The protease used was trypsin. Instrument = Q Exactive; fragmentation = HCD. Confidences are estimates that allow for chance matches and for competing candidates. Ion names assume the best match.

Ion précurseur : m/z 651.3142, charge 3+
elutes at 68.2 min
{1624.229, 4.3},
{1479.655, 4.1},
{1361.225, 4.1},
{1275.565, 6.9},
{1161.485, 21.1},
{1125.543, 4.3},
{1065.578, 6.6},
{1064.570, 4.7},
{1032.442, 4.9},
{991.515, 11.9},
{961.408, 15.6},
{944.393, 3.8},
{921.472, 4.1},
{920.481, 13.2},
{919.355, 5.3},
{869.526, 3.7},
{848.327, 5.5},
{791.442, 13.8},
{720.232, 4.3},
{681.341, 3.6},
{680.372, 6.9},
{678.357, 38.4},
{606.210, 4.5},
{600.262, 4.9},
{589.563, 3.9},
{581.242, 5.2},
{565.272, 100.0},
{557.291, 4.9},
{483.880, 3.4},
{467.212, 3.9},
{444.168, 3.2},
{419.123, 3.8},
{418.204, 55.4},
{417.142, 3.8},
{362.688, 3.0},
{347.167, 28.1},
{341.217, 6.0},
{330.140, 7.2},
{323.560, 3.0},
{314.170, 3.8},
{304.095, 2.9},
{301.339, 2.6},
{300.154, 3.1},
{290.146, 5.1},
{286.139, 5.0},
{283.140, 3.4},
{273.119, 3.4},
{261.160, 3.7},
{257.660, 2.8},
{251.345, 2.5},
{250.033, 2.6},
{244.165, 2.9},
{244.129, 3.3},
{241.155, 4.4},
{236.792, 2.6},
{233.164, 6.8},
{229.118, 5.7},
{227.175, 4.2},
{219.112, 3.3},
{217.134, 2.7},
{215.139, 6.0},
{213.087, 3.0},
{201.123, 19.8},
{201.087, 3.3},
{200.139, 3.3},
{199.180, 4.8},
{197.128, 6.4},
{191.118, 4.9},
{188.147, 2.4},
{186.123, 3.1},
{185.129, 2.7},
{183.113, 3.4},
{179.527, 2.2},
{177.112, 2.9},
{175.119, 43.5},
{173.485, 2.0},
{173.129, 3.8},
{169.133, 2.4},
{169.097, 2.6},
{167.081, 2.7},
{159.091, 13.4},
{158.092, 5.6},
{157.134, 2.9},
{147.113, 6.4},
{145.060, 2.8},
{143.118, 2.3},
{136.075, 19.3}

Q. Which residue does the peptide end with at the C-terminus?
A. Arginine, i.e. R.

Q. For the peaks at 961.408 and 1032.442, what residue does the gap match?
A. Gap of 71.034 observed, consistent with residue mass 71.037 for alanine (A).

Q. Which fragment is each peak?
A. [(175.119, "y1"), (290.146, "y2"), (347.167, "y3"), (418.204, "y4"), (565.272, "y5"), (283.140, "y5 2+"), (678.357, "y6"), (791.442, "y7"), (920.481, "y8"), (991.515, "y9"), (304.095, "b3"), (419.123, "b4"), (720.232, "b6"), (848.327, "b7"), (961.408, "b8"), (1032.442, "b9"), (1161.485, "b10"), (581.242, "b10 2+"), (158.092, "y1-NH3"), (273.119, "y2-NH3"), (330.140, "y3-NH3"), (145.060, "a2"), (157.134, "int IA-CO"), (185.129, "int IA"), (191.118, "int FA-CO"), (199.180, "int IL-CO"), (201.087, "int AE"), (219.112, "int FA"), (227.175, "int IL"), (233.164, "int LF-CO"), (244.129, "int DK"), (261.160, "int LF"), (314.170, "int IAE"), (417.142, "int DWD"), (159.091, "imm(W)")]

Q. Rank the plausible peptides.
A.
1) DGMDWDKIAEILFAGDR	confident, 99%

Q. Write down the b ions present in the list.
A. b3, b4, b6, b7, b8, b9 and b10.

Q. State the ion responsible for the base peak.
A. Peak at m/z 565.272, assigned y5: the last 5 residues (FAGDR), charge 1+.